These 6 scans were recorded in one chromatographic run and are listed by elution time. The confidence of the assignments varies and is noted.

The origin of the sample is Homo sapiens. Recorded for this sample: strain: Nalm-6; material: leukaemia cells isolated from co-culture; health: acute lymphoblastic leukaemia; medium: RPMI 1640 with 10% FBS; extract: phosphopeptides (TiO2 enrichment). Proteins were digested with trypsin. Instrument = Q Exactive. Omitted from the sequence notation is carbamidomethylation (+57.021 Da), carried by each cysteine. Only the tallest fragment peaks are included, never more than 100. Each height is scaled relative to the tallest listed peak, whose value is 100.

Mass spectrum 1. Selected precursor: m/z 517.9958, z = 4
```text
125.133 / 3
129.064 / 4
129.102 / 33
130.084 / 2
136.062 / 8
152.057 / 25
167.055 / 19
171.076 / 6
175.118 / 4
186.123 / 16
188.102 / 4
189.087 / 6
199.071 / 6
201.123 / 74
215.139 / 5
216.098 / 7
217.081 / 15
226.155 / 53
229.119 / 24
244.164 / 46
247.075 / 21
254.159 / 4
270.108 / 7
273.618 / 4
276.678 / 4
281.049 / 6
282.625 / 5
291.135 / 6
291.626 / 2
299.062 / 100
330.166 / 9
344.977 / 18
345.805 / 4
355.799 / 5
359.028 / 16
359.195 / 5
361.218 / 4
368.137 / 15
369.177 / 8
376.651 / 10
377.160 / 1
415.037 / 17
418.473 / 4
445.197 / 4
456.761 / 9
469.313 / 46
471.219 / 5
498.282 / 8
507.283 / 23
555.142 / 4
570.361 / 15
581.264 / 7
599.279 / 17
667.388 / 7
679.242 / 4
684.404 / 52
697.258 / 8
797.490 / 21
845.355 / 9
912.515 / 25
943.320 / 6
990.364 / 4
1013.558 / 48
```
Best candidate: GKS[+79.9663]ESQMDITDINTPKPK
Chance of being right: 75%
Other contenders: GKSES[+79.9663]QMDITDINTPKPK (confidence 25%)
The site of the modification is ambiguous.
From protein: Neprilysin (MME, P08473)
Position in protein: 2-19
Species: Homo sapiens
Assigned peaks (top candidate):
  226.155 y2-H2O
  684.404 y6
  1013.558 y9
  244.164 y2
  469.313 y4
  129.102 y1-H2O
  912.515 y8
  507.283 y9²⁺
  797.490 y7
  599.279 b6-H3PO4
  186.123 b2
  570.361 y5
  330.166 internal DIT
  456.761 y8²⁺
  845.355 b8-H3PO4
  697.258 b6
  498.282 y9-H2O²⁺
  943.320 b8
  471.219 b5-H3PO4
  679.242 b6-H2O
  276.678 y5-H2O²⁺
  130.084 y1-NH3

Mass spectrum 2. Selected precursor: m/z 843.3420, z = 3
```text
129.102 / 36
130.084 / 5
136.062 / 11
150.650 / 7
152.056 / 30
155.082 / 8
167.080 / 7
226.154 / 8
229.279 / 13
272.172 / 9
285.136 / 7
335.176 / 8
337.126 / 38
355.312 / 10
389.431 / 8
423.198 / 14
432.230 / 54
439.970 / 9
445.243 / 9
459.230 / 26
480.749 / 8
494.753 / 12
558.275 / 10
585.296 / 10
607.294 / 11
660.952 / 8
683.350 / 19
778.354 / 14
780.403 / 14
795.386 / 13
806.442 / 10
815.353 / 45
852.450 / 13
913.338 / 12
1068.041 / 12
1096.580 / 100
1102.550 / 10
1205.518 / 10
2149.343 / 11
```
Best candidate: DGLHFLPHASSSAQS[+79.9663]PCGS[+79.9663]PGMK
Chance of being right: 75%
Assigned peaks:
  432.230 y4
  815.353 y8-H3PO4
  129.102 y1-H2O
  459.230 b8²⁺
  683.350 b6
  423.198 b4
  780.403 b7
  494.753 b9²⁺
  913.338 y8
  558.275 y6-H3PO4
  335.176 y3
  130.084 y1-NH3

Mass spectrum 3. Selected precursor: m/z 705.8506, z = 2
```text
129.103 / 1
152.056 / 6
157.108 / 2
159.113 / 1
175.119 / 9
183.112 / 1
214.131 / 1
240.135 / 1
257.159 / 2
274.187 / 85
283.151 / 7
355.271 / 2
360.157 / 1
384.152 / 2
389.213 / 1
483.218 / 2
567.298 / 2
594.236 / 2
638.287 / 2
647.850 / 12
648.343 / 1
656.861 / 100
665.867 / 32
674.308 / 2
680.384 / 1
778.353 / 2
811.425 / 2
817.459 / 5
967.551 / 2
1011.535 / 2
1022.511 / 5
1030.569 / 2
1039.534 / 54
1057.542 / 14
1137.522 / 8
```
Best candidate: RGS[+79.9663]NVALMLDVR
Chance of being right: 99%
Modified residues: phosphorylation on S3
Monoisotopic mass: 1409.6850 Da
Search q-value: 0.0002
From protein: Tyrosine-protein phosphatase non-receptor type 7 (PTPN7, P35236)
Position in protein: 42-53
Species: Homo sapiens
Assigned peaks:
  656.861 prec-H3PO4²⁺
  274.187 y2
  1039.534 b10-H3PO4
  175.119 y1
  1137.522 b10
  283.151 b3-H3PO4
  817.459 y7
  1030.569 y9
  157.108 y1-H2O
  567.298 b6-H3PO4
  778.353 b7
  811.425 b8-H3PO4
  257.159 y2-NH3
  594.236 b5
  360.157 internal MLD
  214.131 b2
  680.384 b7-H3PO4
  389.213 y3

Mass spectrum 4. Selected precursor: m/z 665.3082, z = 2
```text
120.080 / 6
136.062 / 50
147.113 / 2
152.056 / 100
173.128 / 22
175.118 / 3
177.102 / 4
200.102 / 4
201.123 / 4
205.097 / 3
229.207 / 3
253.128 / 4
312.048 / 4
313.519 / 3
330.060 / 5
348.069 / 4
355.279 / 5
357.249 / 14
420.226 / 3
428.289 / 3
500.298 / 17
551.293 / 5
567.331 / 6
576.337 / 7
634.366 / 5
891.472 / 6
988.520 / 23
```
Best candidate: SLES[+79.9663]GSNFAPLK
Chance of being right: 60%
Other contenders: SLESGS[+79.9663]NFAPLK (confidence 25%)
The site of the modification is ambiguous.
From protein: Tumor necrosis factor alpha-induced protein 3 (TNFAIP3, P21580)
Position in protein: 217-228
Species: Homo sapiens
Assigned peaks (top candidate):
  173.128 a2
  357.249 y3
  120.080 F immonium
  201.123 b2
  428.289 y4
  147.113 y1

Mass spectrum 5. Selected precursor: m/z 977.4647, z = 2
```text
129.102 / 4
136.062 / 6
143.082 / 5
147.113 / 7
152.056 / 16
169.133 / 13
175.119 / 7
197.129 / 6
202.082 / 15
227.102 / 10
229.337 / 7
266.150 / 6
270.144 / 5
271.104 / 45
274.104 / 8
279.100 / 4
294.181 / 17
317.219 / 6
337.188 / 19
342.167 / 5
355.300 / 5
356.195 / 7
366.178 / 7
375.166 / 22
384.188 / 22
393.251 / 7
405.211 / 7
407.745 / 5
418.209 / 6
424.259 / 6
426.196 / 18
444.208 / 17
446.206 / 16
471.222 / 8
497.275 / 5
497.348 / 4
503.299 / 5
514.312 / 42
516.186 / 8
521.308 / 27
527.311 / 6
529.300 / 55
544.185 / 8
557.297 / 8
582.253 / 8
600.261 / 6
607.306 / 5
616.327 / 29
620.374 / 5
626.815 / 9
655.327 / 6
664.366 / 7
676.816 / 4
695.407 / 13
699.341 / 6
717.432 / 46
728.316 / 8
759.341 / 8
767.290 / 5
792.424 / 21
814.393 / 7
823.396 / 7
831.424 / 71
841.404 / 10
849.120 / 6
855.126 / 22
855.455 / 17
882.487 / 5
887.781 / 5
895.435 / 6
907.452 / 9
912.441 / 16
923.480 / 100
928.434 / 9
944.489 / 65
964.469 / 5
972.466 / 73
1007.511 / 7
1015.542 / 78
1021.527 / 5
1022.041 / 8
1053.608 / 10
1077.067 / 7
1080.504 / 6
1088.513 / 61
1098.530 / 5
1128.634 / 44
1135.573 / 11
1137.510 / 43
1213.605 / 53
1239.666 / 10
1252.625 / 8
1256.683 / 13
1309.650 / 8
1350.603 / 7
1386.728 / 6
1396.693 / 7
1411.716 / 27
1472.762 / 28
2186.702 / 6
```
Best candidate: SNS[+79.9663]LSEQLAINTSPDAVK
Chance of being right: 90%
Other contenders: S[+79.9663]NSLSEQLAINTSPDAVK (confidence 5%)
The site of the modification is ambiguous.
Modified residues: phosphorylation on S3
Monoisotopic mass: 1952.9092 Da
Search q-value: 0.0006
From protein: FK506-binding protein 15 (FKBP15, Q5T1M5)
Position in protein: 344-361
Species: Homo sapiens
Assigned peaks (top candidate):
  1015.542 y10
  831.424 y8
  529.300 y5
  271.104 b3-H3PO4
  1128.634 y11
  616.327 y6
  1472.762 y14
  384.188 b4-H3PO4
  912.441 b9-H3PO4
  202.082 b2
  1256.683 y12
  1239.666 y12-NH3
  841.404 b8-H3PO4
  728.316 b7-H3PO4
  471.222 b5-H3PO4
  147.113 y1
  814.393 y8-NH3
  600.261 b6-H3PO4
  317.219 y3
  129.102 y1-H2O

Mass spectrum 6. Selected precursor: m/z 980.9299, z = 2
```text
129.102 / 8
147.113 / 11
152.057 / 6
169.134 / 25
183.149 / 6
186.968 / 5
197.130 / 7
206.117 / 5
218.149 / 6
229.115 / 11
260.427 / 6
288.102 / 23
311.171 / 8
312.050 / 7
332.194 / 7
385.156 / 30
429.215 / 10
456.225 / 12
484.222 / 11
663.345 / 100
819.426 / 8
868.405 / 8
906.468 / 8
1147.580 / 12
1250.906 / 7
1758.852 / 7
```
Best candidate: [+42.0106]-MNPVYS[+79.9663]PGSSGVPYANAK
Chance of being right: 95%
Modified residues: acetylation on the N-terminus and phosphorylation on S6
Monoisotopic mass: 1959.8438 Da
From protein: Myelin-associated neurite-outgrowth inhibitor (FAM168B, A1KXE4)
Position in protein: 1-18
Species: Homo sapiens
Assigned peaks:
  663.345 y6
  385.156 b3
  169.134 internal PV-CO
  288.102 b2
  1147.580 y12
  456.225 a4
  147.113 y1
  484.222 b4
  819.426 y8
  129.102 y1-H2O
  906.468 y9
  311.171 internal NPV
  197.130 internal PV
  332.194 y3
  218.149 y2